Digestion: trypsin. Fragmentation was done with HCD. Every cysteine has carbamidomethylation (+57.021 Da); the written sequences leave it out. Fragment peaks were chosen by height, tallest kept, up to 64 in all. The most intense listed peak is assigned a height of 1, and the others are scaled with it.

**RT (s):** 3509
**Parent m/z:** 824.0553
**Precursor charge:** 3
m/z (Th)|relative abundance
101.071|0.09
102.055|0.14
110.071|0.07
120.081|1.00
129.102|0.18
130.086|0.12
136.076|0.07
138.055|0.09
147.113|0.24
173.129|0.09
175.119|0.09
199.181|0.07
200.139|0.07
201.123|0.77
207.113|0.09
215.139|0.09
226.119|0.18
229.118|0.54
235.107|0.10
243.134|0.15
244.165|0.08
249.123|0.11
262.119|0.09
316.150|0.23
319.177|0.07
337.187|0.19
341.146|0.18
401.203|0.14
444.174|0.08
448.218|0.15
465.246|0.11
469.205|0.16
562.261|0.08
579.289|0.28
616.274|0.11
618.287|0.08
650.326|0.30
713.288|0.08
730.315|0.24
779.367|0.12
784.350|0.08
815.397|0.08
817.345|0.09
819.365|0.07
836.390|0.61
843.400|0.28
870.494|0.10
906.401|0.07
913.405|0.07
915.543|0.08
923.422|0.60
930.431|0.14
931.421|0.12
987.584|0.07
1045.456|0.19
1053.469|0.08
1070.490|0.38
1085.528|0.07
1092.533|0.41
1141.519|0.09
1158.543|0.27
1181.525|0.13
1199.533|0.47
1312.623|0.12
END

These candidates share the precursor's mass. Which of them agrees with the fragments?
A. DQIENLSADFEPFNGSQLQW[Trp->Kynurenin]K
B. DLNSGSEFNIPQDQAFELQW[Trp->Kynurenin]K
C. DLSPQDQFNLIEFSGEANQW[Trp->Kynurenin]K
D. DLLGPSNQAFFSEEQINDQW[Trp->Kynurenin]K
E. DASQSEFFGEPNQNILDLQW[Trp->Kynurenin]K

Option C. Matched b and y fragment ions: 3 for A, 4 for B, 17 for C, 4 for D and 3 for E.

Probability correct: 90%
Marked peaks:
101.071 → imm. Q
102.055 → imm. E
120.081 → imm. F
129.102 → y1-H2O
130.086 → y1-NH3
147.113 → y1
201.123 → a2
207.113 → internal-FS-CO
215.139 → internal-IE-CO
226.119 → internal-PQ
229.118 → b2
235.107 → internal-FS
243.134 → internal-IE
262.119 → internal-FN
316.150 → b3
319.177 → y2-H2O
337.187 → y2
341.146 → internal-PQD
448.218 → y3-NH3
465.246 → y3
469.205 → internal-PQDQ
562.261 → y4-NH3
579.289 → y4
616.274 → internal-PQDQF
650.326 → y5
730.315 → internal-PQDQFN
779.367 → y6
784.350 → b7
819.365 → y7-NH3
836.390 → y7
906.401 → y8-NH3
913.405 → b8-H2O
923.422 → y8
931.421 → b8
1045.456 → b9
1053.469 → y9-NH3
1070.490 → y9
1141.519 → b10-NH3
1158.543 → b10
1181.525 → y10-H2O
1199.533 → y10
1312.623 → y11